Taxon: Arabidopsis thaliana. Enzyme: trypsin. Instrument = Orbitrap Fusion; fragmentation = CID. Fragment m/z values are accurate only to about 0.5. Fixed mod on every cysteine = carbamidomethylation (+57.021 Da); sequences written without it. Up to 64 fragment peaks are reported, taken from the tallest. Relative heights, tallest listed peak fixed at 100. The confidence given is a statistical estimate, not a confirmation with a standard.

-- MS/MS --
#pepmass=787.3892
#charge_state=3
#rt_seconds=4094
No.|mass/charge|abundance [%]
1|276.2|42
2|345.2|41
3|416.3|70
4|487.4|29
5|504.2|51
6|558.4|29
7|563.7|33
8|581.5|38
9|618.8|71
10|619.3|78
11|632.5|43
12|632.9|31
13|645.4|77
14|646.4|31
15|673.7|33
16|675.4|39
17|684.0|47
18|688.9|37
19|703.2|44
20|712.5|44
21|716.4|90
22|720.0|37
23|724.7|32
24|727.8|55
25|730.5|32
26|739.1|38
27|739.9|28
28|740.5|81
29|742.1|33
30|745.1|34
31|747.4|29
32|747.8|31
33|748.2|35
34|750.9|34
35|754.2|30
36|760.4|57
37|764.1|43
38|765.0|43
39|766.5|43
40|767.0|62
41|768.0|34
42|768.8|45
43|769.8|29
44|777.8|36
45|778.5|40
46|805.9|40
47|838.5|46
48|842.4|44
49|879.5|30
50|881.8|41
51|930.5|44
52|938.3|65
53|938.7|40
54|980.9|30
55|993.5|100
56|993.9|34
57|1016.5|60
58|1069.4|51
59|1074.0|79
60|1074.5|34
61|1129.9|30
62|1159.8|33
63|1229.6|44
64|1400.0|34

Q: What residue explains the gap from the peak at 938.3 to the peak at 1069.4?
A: Taking the difference yields 131.1, in agreement with methionine (M), residue mass 131.0.

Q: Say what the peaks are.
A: b13^2 at 740.5 | y18^2 at 1074.0 | y5 at 619.3 | y8 at 938.3 | y12^2 at 727.8 | y9 at 1069.4 | y4 at 504.2 | y14^2 at 842.4 | y2 at 276.2 | b7 at 778.5 | y19^2 at 1129.9 | y19^3 at 754.2 | y16^2 at 980.9 | y4-NH3 at 487.4

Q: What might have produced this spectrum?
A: TLADYLTERDIMGVYDLDTR, 0.99

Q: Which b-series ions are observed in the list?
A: b7 and b13.

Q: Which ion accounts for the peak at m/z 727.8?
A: m/z 727.8 corresponds to y12^2, i.e. the last 12 residues (RDIMGVYDLDTR), charge 2+.

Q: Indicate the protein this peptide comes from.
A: Carbamoyl phosphate synthase small chain, chloroplastic (CARA, Q9LVW7), residues 150 to 169 (not unique: other genes encoding it, 2).

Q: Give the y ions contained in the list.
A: y2, y4, y5, y8, y9, y12, y14, y16, y18 and y19.